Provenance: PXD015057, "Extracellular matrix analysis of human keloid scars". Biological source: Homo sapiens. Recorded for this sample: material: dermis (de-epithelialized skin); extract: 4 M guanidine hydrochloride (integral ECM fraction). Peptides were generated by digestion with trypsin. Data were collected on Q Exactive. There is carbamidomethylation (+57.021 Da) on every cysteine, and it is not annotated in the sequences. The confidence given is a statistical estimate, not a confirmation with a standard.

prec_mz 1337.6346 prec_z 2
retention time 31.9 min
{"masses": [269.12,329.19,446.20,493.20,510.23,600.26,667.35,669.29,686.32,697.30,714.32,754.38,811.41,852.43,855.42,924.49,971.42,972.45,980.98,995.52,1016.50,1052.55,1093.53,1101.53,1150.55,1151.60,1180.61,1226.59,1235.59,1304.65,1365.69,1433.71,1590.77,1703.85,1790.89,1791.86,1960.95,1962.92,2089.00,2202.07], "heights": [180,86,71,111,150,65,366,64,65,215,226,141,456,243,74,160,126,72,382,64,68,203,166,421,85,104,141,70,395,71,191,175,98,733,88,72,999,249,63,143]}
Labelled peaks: 329.19: y3, 667.35: y7, 754.38: y8, 811.41: y9, 924.49: y10, 995.52: y11, 1052.55: y12, 1180.61: y13, 1365.69: y15, 1703.85: y19, 852.43: y19++, 1790.89: y20, 1960.95: y22, 980.98: y22++, 1016.50: y23++, 2089.00: y24, 2202.07: y25, 1101.53: y25++, 1235.59: y28++, 714.32: b8, 971.42: b11, 1226.59: y28-H2O++, 697.30: b8-NH3, 686.32: a8, 269.12: internal PGN, 510.23: internal PGNP(+15.99)GA
Assignment: GFPGNP(+15.99)GAP(+15.99)GSP(+15.99)GPAGQQGAIGSP(+15.99)GPAGPR
Reliability: 55%
Could also be: GFP(+15.99)GNPGAP(+15.99)GSP(+15.99)GPAGQQGAIGSP(+15.99)GPAGPR, probability 10%
Localization is not certain.
Measured neutral mass: 2673.255 Da